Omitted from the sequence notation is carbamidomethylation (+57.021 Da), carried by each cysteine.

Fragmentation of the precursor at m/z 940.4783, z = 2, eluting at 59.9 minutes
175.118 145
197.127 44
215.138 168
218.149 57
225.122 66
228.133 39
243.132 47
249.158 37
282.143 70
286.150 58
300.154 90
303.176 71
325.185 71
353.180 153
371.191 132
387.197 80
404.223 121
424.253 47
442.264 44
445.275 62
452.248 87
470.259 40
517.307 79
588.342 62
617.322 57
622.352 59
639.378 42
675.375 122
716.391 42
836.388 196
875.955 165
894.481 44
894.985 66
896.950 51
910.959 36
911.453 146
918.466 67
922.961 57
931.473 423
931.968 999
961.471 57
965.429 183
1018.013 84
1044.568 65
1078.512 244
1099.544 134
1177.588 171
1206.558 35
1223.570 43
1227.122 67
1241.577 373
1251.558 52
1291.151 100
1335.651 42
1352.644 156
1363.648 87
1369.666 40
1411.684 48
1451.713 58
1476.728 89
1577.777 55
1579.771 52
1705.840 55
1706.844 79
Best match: EIGAVK[+42.0106]YLECSALTQR
Match confidence: fairly confident, 85%
Next best: n/a
Modified residues: acetylation on K6
Formula: C81H134N22O27S
Calculated monoisotopic mass: 1878.9509 Da
Mass error: -4.7 ppm
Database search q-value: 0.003
Protein: Ras-related C3 botulinum toxin substrate 1 (Rac1, P63001)
Organism: Mus musculus
Measured neutral mass: 1878.942 Da
Order not shown by the fragments: K6-C10
Peak identities:
175.118 145 y1
197.127 44 ?
215.138 168 a2
218.149 57 ?
225.122 66 b2-H2O
228.133 39 internal GAV
243.132 47 b2
249.158 37 ?
282.143 70 b3-H2O
286.150 58 y2-NH3
300.154 90 b3
303.176 71 y2
325.185 71 ?
353.180 153 b4-H2O
371.191 132 b4
387.197 80 y3-NH3
404.223 121 y3
424.253 47 ?
442.264 44 a5
445.275 62 ?
452.248 87 b5-H2O
470.259 40 b5
517.307 79 y4
588.342 62 y5
617.322 57 ?
622.352 59 b6-H2O
639.378 42 ?
675.375 122 y6
716.391 42 ?
836.388 196 ?
875.955 165 y15^2+
894.481 44 ?
894.985 66 ?
896.950 51 ?
910.959 36 ?
911.453 146 ?
918.466 67 ?
922.961 57 ?
931.473 423 precursor-H2O^2+
931.968 999 precursor-NH3^2+
961.471 57 ?
965.429 183 ?
1018.013 84 ?
1044.568 65 ?
1078.512 244 ?
1099.544 134 ?
1177.588 171 ?
1206.558 35 ?
1223.570 43 y10-NH3
1227.122 67 ?
1241.577 373 ?
1251.558 52 ?
1291.151 100 ?
1335.651 42 a12
1352.644 156 ?
1363.648 87 b12
1369.666 40 ?
1411.684 48 ?
1451.713 58 ?
1476.728 89 b13
1577.777 55 b14
1579.771 52 ?
1705.840 55 b15
1706.844 79 b15 isotope

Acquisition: Sample species: Mus musculus. Proteins were proteolysed with trypsin. Precursors were fragmented using HCD; instrument: Orbitrap Fusion Lumos.